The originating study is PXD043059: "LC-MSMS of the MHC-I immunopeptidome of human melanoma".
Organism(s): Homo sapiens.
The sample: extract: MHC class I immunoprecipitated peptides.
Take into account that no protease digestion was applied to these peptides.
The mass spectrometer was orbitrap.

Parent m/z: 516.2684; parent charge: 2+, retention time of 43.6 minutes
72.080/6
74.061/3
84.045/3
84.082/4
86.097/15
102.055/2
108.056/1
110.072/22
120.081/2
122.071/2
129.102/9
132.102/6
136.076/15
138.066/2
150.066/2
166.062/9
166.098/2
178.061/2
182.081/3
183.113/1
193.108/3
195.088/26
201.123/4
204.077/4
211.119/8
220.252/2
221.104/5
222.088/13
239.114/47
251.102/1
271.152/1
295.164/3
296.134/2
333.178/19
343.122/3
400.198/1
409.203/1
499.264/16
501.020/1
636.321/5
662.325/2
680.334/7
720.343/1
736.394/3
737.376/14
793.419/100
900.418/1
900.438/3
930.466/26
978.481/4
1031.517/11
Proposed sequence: THGGRIDYI (confidence 99%)
Mods: none
Explained intensity: 67%
Cleavages seen: 5 of 8
Protein: Adenine phosphoribosyltransferase (APRT, P07741)
Organism: Homo sapiens
Neutral mass: 1030.522 Da
Order not fixed by the main ion series: G4-D7
Annotated peaks:
* 74.061 = a1
* 86.097 = immonium L/I
* 110.072 = immonium H
* 132.102 = y1
* 136.076 = immonium Y
* 195.088 = internal HG
* 211.119 = a2
* 221.104 = b2-H2O
* 239.114 = b2
* 271.152 = internal GGR
* 295.164 = y2
* 296.134 = b3
* 720.343 = b7-NH3
* 736.394 = y6
* 737.376 = b7
* 793.419 = y7
* 900.438 = b8
* 930.466 = y8